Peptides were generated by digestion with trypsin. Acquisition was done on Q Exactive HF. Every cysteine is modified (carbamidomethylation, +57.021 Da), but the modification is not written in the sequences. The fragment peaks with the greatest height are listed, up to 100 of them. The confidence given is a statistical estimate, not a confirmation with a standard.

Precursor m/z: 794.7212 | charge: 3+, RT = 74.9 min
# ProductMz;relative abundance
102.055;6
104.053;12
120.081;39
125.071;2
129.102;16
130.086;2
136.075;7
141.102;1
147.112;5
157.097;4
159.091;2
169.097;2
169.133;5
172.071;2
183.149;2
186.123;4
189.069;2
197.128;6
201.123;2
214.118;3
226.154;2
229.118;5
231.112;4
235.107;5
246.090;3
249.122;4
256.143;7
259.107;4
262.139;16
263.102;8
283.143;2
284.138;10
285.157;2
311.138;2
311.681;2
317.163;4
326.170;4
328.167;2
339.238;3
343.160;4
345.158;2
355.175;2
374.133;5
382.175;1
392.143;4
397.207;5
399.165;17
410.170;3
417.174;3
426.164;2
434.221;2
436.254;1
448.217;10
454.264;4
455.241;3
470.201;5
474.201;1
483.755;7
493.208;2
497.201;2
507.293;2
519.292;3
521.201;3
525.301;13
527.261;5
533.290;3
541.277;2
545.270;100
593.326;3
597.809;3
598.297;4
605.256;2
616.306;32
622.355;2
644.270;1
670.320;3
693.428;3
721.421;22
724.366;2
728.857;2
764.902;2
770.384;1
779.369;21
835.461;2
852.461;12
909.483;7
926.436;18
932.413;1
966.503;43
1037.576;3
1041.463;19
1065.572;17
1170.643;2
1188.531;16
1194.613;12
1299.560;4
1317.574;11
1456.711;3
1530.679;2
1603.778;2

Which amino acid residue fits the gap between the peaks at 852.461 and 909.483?
Measured gap 57.022 versus residue mass 57.021: a match to glycine (G).

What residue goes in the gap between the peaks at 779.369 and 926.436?
The gap amounts to 147.067; the matching residue is phenylalanine (F) at residue mass 147.068.

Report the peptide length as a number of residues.
The peptide is 21 residues long.

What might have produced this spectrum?
KPLDAPVMGGVEFDFYAPWDK
Confidence: 99%

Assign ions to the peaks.
m/z 545.270: y4
m/z 966.503: b10
m/z 120.081: immonium F
m/z 616.306: y5
m/z 721.421: b7
m/z 779.369: y6
m/z 1041.463: y8
m/z 926.436: y7
m/z 399.165: int(PWD)
m/z 1065.572: b11
m/z 1188.531: y9
m/z 129.102: y1-H2O
m/z 262.139: y2
m/z 525.301: b5
m/z 852.461: b8
m/z 1194.613: b12
m/z 104.053: immonium M
m/z 1317.574: y10
m/z 284.138: int(PW)
m/z 448.217: y3
m/z 263.102: int(FD)
m/z 136.075: immonium Y
m/z 483.755: b10^2
m/z 256.143: int(PW-CO)
m/z 909.483: b9
m/z 197.128: int(PV)
m/z 102.055: immonium E
m/z 527.261: y4-H2O
m/z 147.112: y1
m/z 235.107: int(YA)
m/z 169.133: int(PV-CO)
m/z 470.201: int(APWD)
m/z 374.133: int(EFD-H2O)
m/z 397.207: int(PLDA)
m/z 229.118: int(LD)
m/z 598.297: y5-H2O
m/z 326.170: int(PLD)
m/z 454.264: b4
m/z 157.097: int(GV)
m/z 392.143: int(EFD)
m/z 1299.560: y10-H2O
m/z 343.160: int(GGVE)
m/z 246.090: int(MGG)
m/z 214.118: int(GGV)
m/z 1456.711: b14
m/z 593.326: int(PLDAPV)
m/z 1037.576: a11
m/z 533.290: b11^2
m/z 693.428: a7
m/z 597.809: b12^2
m/z 339.238: b3
m/z 455.241: b9^2
m/z 410.170: int(FDF)
m/z 283.143: int(FY-CO)
m/z 728.857: b14^2
m/z 311.681: b6^2
m/z 169.097: int(AP)
m/z 130.086: y1-NH3
m/z 426.164: int(DFY)
m/z 328.167: int(PVM)
m/z 311.138: int(FY)
m/z 497.201: int(DFYA)
m/z 622.355: b6
m/z 541.277: int(PVMGGV)
m/z 355.175: int(APW)
m/z 201.123: int(LD-CO)
m/z 159.091: immonium W
m/z 1530.679: y13
m/z 189.069: int(MG)
m/z 345.158: int(VMGG)
m/z 1603.778: b15
m/z 226.154: b2
m/z 507.293: b5-H2O
m/z 141.102: int(AP-CO)
m/z 436.254: b4-H2O
m/z 382.175: int(FYA)

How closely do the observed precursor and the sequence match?
Error in ppm: +0.7 (calculated m/z 794.7207).

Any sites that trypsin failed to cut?
Count: 0.